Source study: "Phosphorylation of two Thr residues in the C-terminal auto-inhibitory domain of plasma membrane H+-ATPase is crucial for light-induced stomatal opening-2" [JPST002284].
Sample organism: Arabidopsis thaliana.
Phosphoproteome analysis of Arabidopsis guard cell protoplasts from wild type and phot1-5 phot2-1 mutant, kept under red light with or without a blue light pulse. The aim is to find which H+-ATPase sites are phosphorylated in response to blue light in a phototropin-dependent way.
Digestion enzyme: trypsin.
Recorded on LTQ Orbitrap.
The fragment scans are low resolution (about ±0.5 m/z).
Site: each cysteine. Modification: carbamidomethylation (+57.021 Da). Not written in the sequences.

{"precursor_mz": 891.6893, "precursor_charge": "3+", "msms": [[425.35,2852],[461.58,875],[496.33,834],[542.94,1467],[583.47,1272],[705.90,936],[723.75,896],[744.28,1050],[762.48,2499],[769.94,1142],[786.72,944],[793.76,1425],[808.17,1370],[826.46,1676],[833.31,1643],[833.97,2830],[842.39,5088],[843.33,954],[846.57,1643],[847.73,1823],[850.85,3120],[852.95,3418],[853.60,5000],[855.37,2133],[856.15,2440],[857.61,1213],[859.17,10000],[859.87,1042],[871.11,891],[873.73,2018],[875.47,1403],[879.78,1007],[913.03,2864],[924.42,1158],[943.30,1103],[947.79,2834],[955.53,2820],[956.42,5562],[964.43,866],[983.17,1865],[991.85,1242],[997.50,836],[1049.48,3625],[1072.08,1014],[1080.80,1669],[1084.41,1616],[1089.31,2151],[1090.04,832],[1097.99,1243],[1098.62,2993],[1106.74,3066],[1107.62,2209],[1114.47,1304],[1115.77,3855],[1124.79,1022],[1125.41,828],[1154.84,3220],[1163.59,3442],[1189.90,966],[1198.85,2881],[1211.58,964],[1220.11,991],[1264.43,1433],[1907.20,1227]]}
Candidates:
- SFLLDDASDGNES[Phospho]GTEEDQSAFMK 0.90
- SFLLDDASDGNESGT[Phospho]EEDQSAFMK 0.05
The fragments leave the site open.
PTMs: phosphorylation on S13
Formula: C107H162N27O49PS
Bonds covered: 16 of 23
Neutral mass: 2672.046 Da
Residues whose order the peaks leave open: S1-F2, G10-N11, E12-T15, D18-Q19, M23-K24
Marked peaks, assuming the first:
ion	m/z
y3	425.35
y4	496.33
y9++	542.94
y5	583.47
b7	762.48
y13++	769.94
y7	826.46
y15-H2O++	846.57
b16-H2O++	850.85
y15++	855.37
parent-H3PO4+++	859.17
b16++	859.87
b17-H3PO4++	875.47
y16++	913.03
b17++	924.42
y18-H3PO4++	943.30
y8	955.53
y17++	956.42
b9	964.43
y18-H2O++	983.17
y18++	991.85
y19++	1049.48
y9	1084.41
y20-H2O++	1097.99
y20++	1106.74
y21-H3PO4++	1114.47
b21++	1125.41
y21++	1163.59
b22++	1198.85
y22++	1220.11
b12 or b23++	1264.43